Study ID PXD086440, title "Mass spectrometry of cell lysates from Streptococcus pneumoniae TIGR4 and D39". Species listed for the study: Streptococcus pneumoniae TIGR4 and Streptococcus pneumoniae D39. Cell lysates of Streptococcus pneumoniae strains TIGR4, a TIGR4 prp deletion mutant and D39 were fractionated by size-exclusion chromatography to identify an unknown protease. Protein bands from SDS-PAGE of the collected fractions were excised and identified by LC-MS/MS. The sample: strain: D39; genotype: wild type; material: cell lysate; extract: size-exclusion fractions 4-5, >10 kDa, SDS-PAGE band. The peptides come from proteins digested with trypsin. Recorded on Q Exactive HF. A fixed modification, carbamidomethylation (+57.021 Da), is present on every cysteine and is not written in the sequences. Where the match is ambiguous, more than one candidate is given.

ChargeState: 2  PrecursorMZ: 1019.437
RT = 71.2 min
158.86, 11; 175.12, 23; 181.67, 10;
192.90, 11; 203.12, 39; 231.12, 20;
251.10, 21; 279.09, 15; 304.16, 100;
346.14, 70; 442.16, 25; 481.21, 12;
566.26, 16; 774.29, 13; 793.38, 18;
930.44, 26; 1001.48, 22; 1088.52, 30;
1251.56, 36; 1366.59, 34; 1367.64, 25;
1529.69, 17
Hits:
  MVDYYDYSAHNIFDER, probability 99%
Formula: C91H124N22O30S
Bond coverage: 12 of 15
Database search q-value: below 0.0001
Protein's organism: Streptococcus pneumoniae
Residues the ladder does not order: M1-V2, N11-I12, F13-D14
Annotation:
158.86, 11 "unassigned"; 175.12, 23 "y1"; 181.67, 10 "unassigned";
192.90, 11 "unassigned"; 203.12, 39 "a2"; 231.12, 20 "b2";
251.10, 21 "unassigned"; 279.09, 15 "unassigned"; 304.16, 100 "y2";
346.14, 70 "b3"; 442.16, 25 "internal DYY"; 481.21, 12 "unassigned";
566.26, 16 "y4"; 774.29, 13 "unassigned"; 793.38, 18 "y6";
930.44, 26 "y7"; 1001.48, 22 "y8"; 1088.52, 30 "y9";
1251.56, 36 "y10"; 1366.59, 34 "y11"; 1367.64, 25 "unassigned";
1529.69, 17 "y12"